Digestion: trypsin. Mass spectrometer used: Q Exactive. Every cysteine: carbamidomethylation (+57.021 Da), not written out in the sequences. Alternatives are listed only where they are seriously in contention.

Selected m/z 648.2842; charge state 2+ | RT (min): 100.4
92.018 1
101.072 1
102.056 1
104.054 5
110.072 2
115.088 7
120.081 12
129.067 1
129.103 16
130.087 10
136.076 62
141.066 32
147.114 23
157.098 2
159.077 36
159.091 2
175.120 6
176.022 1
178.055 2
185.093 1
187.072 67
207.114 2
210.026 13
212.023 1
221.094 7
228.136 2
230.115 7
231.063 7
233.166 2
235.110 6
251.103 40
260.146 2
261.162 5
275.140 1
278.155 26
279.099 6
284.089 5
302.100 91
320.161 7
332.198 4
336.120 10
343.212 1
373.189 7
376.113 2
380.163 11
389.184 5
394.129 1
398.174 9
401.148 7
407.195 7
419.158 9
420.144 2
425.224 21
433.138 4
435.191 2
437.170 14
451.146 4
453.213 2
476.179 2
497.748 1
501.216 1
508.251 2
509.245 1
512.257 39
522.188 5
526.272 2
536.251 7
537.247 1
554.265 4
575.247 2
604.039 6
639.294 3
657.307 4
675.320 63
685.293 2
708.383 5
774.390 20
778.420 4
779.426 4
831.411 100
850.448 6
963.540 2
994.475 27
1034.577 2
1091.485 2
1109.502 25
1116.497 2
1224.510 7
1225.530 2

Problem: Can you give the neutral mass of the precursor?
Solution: It comes to 1294.554 Da, via (m/z − 1.00728) × 2.

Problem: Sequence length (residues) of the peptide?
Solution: Residue count: 11.

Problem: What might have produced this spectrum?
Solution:
- ADDYGVYSFMK [confident]

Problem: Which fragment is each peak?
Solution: 104.054: Imm-M; 120.081: Imm-F; 129.103: y1-H2O; 130.087: y1-NH3; 136.076: Imm-Y; 147.114: y1; 157.098: internal-GV; 159.077: a2; 187.072: b2; 207.114: internal-SF-CO; 221.094: internal-YG; 231.063: internal-DD; 235.110: internal-SF; 251.103: internal-YS; 260.146: y2-H2O; 278.155: y2; 279.099: internal-DY; 284.089: b3-H2O; 302.100: b3; 320.161: internal-YGV; 336.120: internal-DYG; 380.163: internal-YSF-H2O; 394.129: internal-DDY; 398.174: internal-YSF; 407.195: internal-GVYS; 425.224: y3; 435.191: internal-DYGV; 451.146: internal-DDYG; 512.257: y4; 522.188: b5; 657.307: y5-H2O; 675.320: y5; 774.390: y6; 831.411: y7; 994.475: y8; 1091.485: y9-H2O; 1109.502: y9

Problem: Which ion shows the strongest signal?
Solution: The ion y7 gives the peak at m/z 831.411; it corresponds to the last 7 residues (GVYSFMK), charge 1+.

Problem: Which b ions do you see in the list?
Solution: b2, b3 and b5.

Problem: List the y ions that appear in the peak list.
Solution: y1, y2, y3, y4, y5, y6, y7, y8 and y9.

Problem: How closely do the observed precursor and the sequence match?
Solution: By calculation the m/z is 648.2843, which means an error of -0.1 ppm.